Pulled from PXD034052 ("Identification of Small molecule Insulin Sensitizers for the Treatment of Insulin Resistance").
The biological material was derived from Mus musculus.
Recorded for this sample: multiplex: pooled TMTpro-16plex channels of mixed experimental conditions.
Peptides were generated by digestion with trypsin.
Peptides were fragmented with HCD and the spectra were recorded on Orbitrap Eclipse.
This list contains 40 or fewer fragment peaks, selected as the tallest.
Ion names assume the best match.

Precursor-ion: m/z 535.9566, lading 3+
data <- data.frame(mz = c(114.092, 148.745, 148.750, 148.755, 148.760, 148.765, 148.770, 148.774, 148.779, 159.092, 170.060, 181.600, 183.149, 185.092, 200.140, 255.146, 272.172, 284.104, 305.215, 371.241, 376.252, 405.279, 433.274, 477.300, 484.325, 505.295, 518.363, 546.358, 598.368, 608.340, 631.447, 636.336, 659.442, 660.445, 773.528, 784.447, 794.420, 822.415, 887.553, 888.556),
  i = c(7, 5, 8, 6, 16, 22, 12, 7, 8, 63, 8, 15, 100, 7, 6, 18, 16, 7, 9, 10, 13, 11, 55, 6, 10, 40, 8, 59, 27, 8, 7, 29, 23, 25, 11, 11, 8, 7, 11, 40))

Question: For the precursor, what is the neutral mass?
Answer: By the relation M = (m/z − 1.00728) × 3, M is 1604.848 Da.

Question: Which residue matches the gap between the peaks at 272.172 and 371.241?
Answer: The distance between the peaks is 99.069, which fits the residue mass of valine (V), 99.068.

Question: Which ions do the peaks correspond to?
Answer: {"immonium W": 159.092, "y2-NH3": 255.146, "y2": 272.172, "tag ion": 305.215, "y3": 371.241, "b1": 376.252, "a2": 477.300, "y4": 484.325, "b2": 505.295, "y5": 598.368, "a3": 608.340, "b3": 636.336, "y6": 784.447, "a4": 794.420, "b4": 822.415}

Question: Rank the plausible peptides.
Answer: [TMTpro]-AEMWWNLVPR
Estimated confidence: near certain
Alternative assignments: none in contention